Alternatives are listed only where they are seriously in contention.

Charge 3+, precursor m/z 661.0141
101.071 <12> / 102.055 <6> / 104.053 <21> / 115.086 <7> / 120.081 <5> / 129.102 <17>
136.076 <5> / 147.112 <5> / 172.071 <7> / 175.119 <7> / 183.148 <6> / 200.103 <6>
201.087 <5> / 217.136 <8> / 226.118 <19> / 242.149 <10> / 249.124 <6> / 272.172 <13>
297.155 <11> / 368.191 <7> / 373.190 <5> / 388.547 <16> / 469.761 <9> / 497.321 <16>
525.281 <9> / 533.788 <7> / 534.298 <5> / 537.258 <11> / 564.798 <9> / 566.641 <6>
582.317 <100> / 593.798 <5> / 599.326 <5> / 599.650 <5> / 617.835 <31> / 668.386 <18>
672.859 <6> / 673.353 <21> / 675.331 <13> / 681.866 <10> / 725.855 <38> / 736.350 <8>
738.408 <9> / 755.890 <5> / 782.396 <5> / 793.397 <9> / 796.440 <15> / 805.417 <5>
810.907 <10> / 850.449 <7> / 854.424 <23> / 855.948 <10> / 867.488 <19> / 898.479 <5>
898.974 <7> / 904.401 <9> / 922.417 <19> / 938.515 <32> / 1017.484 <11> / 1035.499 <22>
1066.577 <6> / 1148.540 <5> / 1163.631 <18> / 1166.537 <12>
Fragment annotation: {"101.071": "Imm-Q", "102.055": "Imm-E", "104.053": "Imm-M", "175.119": "y1", "525.281": "y5-NH3", "673.353": "y6", "793.397": "y14++", "854.424": "b16++", "898.479": "y16++", "898.974": "y16++ 13C"}
Call: ANPIEQSVNLKNMNGPVR (confidence 90%)
Modified residues: none; Chemical formula: C83H141N27O27S; Precursor error: -0.3 ppm; Share of listed intensity explained: 15%; Bond coverage: 5 of 17; Taxon: Akkermansia muciniphila; Precursor neutral mass: 1980.020 Da; Order taken from the database: A1-N2, P3-I4, E5-N12, M13-P16
Probably mixed in: EAVSKDYEIMLQAPQAAQGNPKPR (4+, m/z 661.09): b2 201.087, y2 272.172, y4 497.321, y6 668.386, y7 796.440, b8 922.417, y9 938.515, b9 1035.499, y10 1066.577, y11 1163.631, b10 1166.537

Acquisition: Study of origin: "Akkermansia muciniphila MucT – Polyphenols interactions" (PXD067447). Organism of origin: Akkermansia muciniphila ATCC BAA-835. Conditions of this sample: strain: MucT (ATCC BAA-835); material: cells; medium: basal medium; treatment: vehicle control; time: 21 h. The peptides result from digestion with trypsin. Mass spectrometer Orbitrap Exploris 480, fragmentation HCD.